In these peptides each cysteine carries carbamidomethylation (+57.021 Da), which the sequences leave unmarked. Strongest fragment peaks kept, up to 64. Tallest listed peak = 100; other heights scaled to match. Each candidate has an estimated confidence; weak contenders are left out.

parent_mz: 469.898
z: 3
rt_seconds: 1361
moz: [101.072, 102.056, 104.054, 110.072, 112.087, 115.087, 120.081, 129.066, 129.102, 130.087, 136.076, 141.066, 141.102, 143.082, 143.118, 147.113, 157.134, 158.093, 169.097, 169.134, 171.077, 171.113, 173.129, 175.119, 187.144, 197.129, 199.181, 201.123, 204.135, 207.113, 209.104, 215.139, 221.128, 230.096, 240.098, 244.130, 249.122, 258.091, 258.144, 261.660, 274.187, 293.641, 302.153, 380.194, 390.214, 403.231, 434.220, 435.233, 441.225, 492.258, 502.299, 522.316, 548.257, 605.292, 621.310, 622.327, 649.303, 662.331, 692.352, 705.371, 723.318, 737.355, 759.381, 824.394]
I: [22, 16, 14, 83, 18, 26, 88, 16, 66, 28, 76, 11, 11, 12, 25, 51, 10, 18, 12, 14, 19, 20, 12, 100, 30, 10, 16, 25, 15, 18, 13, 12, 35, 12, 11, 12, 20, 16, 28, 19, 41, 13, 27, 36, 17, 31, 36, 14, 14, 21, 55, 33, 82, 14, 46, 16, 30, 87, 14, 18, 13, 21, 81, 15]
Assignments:
102.056: imm E
112.087: imm R-NH3
136.076: imm Y
158.093: y1-NH3
175.119: y1
274.187: y2
380.194: y6 2+
403.231: y3
434.220: b4
502.299: y4
548.257: b5
621.310: a6
649.303: b6
662.331: y5
759.381: y6
Candidate: RYGGNTPCVEVR
How sure: 99%
Could also be: none in contention
Modified residues: only the fixed ones
Theoretical neutral mass: 1406.6725 Da
Cleavages seen: 8 of 11
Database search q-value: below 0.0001
From protein: Metallo-beta-lactamase family protein (MXAN_4214, Q1D4N4)
Position in protein: 23-34
Protein's organism: Myxococcus xanthus
Measured neutral mass: 1406.672 Da

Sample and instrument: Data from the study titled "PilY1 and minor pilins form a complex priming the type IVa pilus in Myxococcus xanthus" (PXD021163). The sample comes from Myxococcus xanthus DK 1622. Sample conditions: strain: DK1622 derivative. Digested with trypsin. Spectrometer: Q Exactive.